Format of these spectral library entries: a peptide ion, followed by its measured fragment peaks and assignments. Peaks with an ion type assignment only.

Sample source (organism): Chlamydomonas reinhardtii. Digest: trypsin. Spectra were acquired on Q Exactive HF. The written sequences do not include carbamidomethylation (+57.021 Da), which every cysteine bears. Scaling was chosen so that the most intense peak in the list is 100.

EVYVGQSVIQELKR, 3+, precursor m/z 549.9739
136.075   18% immonium Y
175.119   8% y1
416.298   5% y3
486.794   8% y8(2+)
545.344   11% y4
673.398   58% y5
786.480   100% y6
885.553   23% y7
972.585   96% y8
1157.663   38% y10
Assignment confidence: very high